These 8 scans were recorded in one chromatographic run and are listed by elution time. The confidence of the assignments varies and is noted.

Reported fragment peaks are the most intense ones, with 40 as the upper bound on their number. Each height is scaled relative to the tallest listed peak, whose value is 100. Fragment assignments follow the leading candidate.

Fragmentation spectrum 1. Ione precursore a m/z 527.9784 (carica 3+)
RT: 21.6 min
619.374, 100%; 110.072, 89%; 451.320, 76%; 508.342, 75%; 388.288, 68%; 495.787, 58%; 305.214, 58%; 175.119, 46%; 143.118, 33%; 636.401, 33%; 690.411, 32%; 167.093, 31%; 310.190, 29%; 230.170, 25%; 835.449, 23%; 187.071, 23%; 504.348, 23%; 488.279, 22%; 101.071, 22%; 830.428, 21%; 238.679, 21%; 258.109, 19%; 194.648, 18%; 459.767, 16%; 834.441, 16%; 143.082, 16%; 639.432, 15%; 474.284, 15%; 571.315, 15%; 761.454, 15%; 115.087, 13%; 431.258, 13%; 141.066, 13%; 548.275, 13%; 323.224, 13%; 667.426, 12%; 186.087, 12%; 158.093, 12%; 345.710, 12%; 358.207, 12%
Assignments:
- y1 +K(+304.21), 451.320
- y2 +G, 508.342
- y3 +Q, 636.401
- b2 +K(+304.21)A, 504.348
- b3 +D, 619.374
- b3++, 310.190
- b4 +A, 690.411
- b4++, 345.710
- b5 +A, 761.454
- int(ADA), 258.109
- Q immonium, 101.071
- intact tag, 305.214
Ranking:
#1 K(+304.21)ADAAANQGK(+304.21)	0.90

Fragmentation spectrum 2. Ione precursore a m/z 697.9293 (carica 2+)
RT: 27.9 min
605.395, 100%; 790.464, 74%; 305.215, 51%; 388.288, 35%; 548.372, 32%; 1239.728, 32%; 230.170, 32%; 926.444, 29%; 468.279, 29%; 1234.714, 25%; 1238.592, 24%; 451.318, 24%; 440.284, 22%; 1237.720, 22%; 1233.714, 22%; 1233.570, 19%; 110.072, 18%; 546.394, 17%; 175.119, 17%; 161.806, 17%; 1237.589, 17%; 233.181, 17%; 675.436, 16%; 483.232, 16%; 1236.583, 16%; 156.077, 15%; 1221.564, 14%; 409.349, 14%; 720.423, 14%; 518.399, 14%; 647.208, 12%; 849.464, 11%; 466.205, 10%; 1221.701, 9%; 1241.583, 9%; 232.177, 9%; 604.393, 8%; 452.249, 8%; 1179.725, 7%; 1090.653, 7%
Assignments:
- y1 +K(+304.21), 451.318
- y2 +P, 548.372
- y3 +G, 605.395
- y4 +D, 720.423
- y5 +E, 849.464
- b2 +K(+304.21)L, 546.394
- b3 +E, 675.436
- b4 +D, 790.464
- a2, 518.399
- intact tag, 305.215
Ranking:
#1 K(+304.21)LEDGPK(+304.21)	0.70
#2 (+304.21)-KLEDGPK(+304.21)	0.05
Too few site-determining ions to place the modification firmly.

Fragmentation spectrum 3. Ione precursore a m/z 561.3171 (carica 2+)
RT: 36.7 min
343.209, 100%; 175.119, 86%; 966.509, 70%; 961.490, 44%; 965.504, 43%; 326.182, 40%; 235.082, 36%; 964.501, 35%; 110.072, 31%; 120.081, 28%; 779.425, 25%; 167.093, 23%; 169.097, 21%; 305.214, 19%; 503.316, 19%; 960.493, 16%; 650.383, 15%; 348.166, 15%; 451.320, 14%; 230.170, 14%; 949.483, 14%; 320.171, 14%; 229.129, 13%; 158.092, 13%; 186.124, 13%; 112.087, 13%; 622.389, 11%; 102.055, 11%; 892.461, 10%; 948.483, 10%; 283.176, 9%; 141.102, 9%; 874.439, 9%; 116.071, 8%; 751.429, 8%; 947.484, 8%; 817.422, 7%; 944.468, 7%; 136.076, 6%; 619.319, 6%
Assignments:
- y1 +R, 175.119
- y3 +PA, 343.209
- y5 +FE, 619.319
- b2 +(+304.21)-PT, 503.316
- b3 +F, 650.383
- b4 +E, 779.425
- y1-NH3, 158.092
- y2-NH3, 229.129
- y3-NH3, 326.182
- a3, 622.389
- a4, 751.429
- E immonium, 102.055
- R-NH3 immonium, 112.087
- F immonium, 120.081
- intact tag, 305.214
Ranking:
#1 (+304.21)-PTFEPAR	0.85

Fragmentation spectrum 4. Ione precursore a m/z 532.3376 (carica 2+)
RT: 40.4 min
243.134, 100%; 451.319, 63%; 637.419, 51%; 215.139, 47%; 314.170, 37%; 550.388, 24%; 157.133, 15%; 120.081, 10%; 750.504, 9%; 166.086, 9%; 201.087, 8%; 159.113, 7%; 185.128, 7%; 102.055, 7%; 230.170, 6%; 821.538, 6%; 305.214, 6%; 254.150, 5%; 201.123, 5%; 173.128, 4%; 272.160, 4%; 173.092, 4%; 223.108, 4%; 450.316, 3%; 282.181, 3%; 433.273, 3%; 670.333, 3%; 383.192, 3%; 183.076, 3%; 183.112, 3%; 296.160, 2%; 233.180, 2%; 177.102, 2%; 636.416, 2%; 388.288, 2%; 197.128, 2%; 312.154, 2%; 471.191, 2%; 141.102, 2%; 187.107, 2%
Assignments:
- y1 +K(+304.21), 451.319
- y2 +V, 550.388
- y3 +S, 637.419
- y4 +L, 750.504
- y5 +A, 821.538
- b2 +LE, 243.134
- b3 +A, 314.170
- b3-H2O, 296.160
- a2, 215.139
- int(AL-CO), 157.133
- int(SV-CO), 159.113
- int(EA-CO), 173.092
- int(LS-CO), 173.128
- int(EA-H2O), 183.076
- int(LS-H2O), 183.112
- int(AL), 185.128
- int(SV), 187.107
- int(EA), 201.087
- int(LS), 201.123
- int(ALS-H2O), 254.150
- int(ALS), 272.160
- E immonium, 102.055
- intact tag, 305.214
Ranking:
#1 LEALSVK(+304.21)	0.98

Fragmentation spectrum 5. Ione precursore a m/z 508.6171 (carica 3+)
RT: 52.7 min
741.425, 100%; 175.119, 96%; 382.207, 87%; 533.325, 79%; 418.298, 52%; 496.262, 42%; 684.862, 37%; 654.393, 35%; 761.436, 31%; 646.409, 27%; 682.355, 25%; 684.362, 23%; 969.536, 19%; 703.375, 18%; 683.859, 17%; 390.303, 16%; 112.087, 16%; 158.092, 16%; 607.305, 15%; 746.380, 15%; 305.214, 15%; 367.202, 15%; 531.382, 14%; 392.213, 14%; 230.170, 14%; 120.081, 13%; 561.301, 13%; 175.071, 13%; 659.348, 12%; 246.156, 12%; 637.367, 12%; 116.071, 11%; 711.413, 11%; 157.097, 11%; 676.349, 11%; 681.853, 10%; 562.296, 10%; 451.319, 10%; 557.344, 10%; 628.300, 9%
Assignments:
- y1 +R, 175.119
- y2 +A, 246.156
- y5 +PIT, 557.344
- y6 +P, 654.393
- y7 +S, 741.425
- y9++ +ID(+21.98), 496.262
- b1 +(+304.21)-L, 418.298
- b2 +D, 533.325
- b3 +I, 646.409
- y1-NH3, 158.092
- y6-NH3, 637.367
- a1, 390.303
- R-NH3 immonium, 112.087
- intact tag, 305.214
Ranking:
#1 (+304.21)-LDIDSPPITAR, carrying a sodium ion in place of a proton (+21.982 Da) at an undetermined site	0.90

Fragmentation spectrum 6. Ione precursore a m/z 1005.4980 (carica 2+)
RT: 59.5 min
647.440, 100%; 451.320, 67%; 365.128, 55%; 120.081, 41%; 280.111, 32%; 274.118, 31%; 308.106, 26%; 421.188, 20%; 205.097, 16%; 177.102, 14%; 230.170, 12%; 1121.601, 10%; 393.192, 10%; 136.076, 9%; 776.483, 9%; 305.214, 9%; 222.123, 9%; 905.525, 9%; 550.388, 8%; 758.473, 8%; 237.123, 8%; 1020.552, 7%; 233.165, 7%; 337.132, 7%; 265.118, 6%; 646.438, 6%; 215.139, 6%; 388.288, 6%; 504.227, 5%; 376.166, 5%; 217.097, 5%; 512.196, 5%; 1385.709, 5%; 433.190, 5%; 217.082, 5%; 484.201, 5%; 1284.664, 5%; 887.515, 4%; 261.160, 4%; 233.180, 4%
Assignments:
- y1 +K(+304.21), 451.320
- y2 +V, 550.388
- y3 +P, 647.440
- y4 +E, 776.483
- y5 +E, 905.525
- y6 +D, 1020.552
- y7 +T, 1121.601
- y8 +Y, 1284.664
- y9 +T, 1385.709
- b2 +GF, 205.097
- b3 +C(+57.02), 365.128
- b4 +F, 512.196
- y4-H2O, 758.473
- y5-H2O, 887.515
- a2, 177.102
- a3, 337.132
- a4, 484.201
- int(IT), 215.139
- int(TD), 217.082
- int(FI-CO), 233.165
- int(TY-CO), 237.123
- int(FI), 261.160
- int(TY), 265.118
- int(FC(+57.02)-CO), 280.111
- int(FC(+57.02)), 308.106
- int(C(+57.02)FI), 421.188
- F immonium, 120.081
- Y immonium, 136.076
- intact tag, 305.214
Ranking:
#1 GFC(+57.02)FITYTDEEPVK(+304.21)	0.99

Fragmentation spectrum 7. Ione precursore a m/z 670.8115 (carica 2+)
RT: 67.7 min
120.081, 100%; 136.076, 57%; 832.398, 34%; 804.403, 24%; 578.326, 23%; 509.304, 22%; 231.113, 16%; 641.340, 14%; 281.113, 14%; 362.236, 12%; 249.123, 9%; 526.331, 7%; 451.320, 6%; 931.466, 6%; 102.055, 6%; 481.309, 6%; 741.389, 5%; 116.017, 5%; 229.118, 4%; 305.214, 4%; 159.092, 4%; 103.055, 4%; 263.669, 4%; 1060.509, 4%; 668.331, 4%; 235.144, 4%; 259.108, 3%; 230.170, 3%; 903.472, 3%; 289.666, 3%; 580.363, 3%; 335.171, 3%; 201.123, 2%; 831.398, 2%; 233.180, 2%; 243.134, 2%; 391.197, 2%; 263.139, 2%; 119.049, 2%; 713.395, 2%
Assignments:
- y2 +FD, 281.113
- b1 +(+304.21)-G, 362.236
- b2 +F, 509.304
- b4 +C(+57.02)Y, 832.398
- b5 +V, 931.466
- b6 +E, 1060.509
- a2, 481.309
- a3, 641.340
- a4, 804.403
- a5, 903.472
- int(VE-CO), 201.123
- int(VE), 229.118
- int(YV-CO), 235.144
- int(YV), 263.139
- E immonium, 102.055
- F immonium, 120.081
- Y immonium, 136.076
- intact tag, 305.214
Ranking:
#1 (+304.21)-GFC(+57.02)YVEFD	0.95

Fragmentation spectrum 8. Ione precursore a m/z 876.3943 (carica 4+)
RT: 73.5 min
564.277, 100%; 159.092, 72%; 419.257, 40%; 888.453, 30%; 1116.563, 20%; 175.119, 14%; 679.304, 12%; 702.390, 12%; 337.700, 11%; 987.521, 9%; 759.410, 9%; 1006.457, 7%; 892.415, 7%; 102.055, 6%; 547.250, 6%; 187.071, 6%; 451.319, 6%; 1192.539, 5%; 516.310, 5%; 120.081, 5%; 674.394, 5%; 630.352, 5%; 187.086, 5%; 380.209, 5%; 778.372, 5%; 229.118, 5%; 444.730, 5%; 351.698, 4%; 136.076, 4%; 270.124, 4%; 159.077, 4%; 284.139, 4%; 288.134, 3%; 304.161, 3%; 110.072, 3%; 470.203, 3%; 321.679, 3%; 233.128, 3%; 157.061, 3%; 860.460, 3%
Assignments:
- y1 +R, 175.119
- y2 +E, 304.161
- y4 +PY, 564.277
- y5 +D, 679.304
- y6 +V, 778.372
- y7 +N, 892.415
- y8 +N, 1006.457
- y9 +W, 1192.539
- b1 +(+304.21)-N, 419.257
- b2 +P, 516.310
- b3 +W, 702.390
- b4 +G, 759.410
- b5 +E, 888.453
- b6 +V, 987.521
- b7 +E, 1116.563
- y4-NH3, 547.250
- a3, 674.394
- a5, 860.460
- int(TG), 159.077
- int(GE), 187.071
- int(EV), 229.118
- int(WT-H2O), 270.124
- int(PW), 284.139
- int(WT), 288.134
- int(PWGE), 470.203
- E immonium, 102.055
- Y immonium, 136.076
- W immonium, 159.092
Ranking:
#1 (+304.21)-NPWGEVEWTGAWSDSSSEWNNVDPYER isolated at M+1	0.99

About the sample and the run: The analysed material came from Homo sapiens. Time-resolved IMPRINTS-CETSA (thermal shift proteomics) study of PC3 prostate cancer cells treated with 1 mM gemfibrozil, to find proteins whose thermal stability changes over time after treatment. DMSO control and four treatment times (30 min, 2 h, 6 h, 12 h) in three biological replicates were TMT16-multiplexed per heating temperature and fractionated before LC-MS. Sample conditions: strain: PC3; fraction: 7. Digest: trypsin. Instrument: Q Exactive (fragmentation by HCD).